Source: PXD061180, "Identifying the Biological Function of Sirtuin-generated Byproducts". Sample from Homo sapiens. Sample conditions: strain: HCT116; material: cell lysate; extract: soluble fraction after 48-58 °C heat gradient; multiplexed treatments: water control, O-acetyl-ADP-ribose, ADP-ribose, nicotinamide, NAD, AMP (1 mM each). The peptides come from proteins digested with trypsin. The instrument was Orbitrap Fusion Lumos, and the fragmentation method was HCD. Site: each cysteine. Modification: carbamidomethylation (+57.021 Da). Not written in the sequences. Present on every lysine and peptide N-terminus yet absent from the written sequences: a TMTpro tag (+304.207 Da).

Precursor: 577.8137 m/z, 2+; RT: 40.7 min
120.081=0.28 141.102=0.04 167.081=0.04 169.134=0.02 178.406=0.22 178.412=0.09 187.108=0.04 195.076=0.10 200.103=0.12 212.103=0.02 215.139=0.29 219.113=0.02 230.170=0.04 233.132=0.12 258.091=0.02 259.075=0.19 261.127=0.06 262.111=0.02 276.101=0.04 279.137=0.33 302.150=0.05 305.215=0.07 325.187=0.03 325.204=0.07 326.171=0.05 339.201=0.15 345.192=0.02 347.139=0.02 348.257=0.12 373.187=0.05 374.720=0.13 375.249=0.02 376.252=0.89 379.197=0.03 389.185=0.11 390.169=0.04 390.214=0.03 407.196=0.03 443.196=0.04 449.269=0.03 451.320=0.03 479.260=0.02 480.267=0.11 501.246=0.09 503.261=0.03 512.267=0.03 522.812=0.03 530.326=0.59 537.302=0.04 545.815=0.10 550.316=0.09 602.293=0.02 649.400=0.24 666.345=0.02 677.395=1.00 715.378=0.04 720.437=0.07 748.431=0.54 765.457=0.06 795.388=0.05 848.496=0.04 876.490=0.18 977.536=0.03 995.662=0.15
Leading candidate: APGFAQM[Oxidation]L (confidence 0.99)
Modified residues: oxidation on M7; Elemental formula: C46[13C]7H84N10[15N]2O14S; Monoisotopic mass: 1153.6126 Da; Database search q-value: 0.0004; Neutral mass: 1153.613 Da
Fragment ions:
120.081=0.28 [imm. F] 141.102=0.04 [n/a] 167.081=0.04 [n/a] 169.134=0.02 [n/a] 178.406=0.22 [n/a] 178.412=0.09 [n/a] 187.108=0.04 [n/a] 195.076=0.10 [n/a] 200.103=0.12 [int. AQ] 212.103=0.02 [n/a] 215.139=0.29 [y2-CH4SO] 219.113=0.02 [int. FA] 230.170=0.04 [n/a] 233.132=0.12 [n/a] 258.091=0.02 [n/a] 259.075=0.19 [n/a] 261.127=0.06 [y2-H2O] 262.111=0.02 [n/a] 276.101=0.04 [int. QM[Oxidation]] 279.137=0.33 [y2] 302.150=0.05 [int. PGF] 305.215=0.07 [tag ion] 325.187=0.03 [n/a] 325.204=0.07 [n/a] 326.171=0.05 [n/a] 339.201=0.15 [n/a] 345.192=0.02 [n/a] 347.139=0.02 [int. AQM[Oxidation]] 348.257=0.12 [a1] 373.187=0.05 [int. PGFA] 374.720=0.13 [n/a] 375.249=0.02 [n/a] 376.252=0.89 [b1] 379.197=0.03 [n/a] 389.185=0.11 [y3-H2O] 390.169=0.04 [y3-NH3] 390.214=0.03 [n/a] 407.196=0.03 [y3] 443.196=0.04 [n/a] 449.269=0.03 [n/a] 451.320=0.03 [n/a] 479.260=0.02 [n/a] 480.267=0.11 [n/a] 501.246=0.09 [int. PGFAQ] 503.261=0.03 [n/a] 512.267=0.03 [n/a] 522.812=0.03 [n/a] 530.326=0.59 [b3] 537.302=0.04 [n/a] 545.815=0.10 [parent-CH4SO 2+] 550.316=0.09 [n/a] 602.293=0.02 [n/a] 649.400=0.24 [a4] 666.345=0.02 [n/a] 677.395=1.00 [b4] 715.378=0.04 [y7-CH4SO] 720.437=0.07 [a5] 748.431=0.54 [b5] 765.457=0.06 [n/a] 795.388=0.05 [n/a] 848.496=0.04 [a6] 876.490=0.18 [b6] 977.536=0.03 [n/a] 995.662=0.15 [n/a]